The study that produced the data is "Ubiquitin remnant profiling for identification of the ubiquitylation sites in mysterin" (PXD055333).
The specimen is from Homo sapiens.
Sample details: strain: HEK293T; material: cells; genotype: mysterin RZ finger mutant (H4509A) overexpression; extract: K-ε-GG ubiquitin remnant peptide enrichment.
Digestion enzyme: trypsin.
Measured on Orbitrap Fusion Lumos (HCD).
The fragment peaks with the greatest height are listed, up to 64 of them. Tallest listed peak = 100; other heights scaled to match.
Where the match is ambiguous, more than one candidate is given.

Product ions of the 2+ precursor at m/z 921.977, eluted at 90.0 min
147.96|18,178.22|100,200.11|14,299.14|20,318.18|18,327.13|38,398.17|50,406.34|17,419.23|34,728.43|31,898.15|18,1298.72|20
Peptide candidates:
  YYAFPQMITPLVTK(+114.04)G (90%)
Formula: C87H131N19O23S | Monoisotopic mass: 1841.9386 Da | Matched intensity: 56% | Bonds covered: 6 of 14 | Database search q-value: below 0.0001 | Source protein: Guanidinoacetate N-methyltransferase (GAMT, Q14353) | Residues the ladder does not order: P5-T9, P10-V12, K14-G15
Fragment annotation:
- y2, 318.18
- y3, 419.23
- y6, 728.43
- y11, 1298.72
- b2, 327.13
- b3, 398.17
- a2, 299.14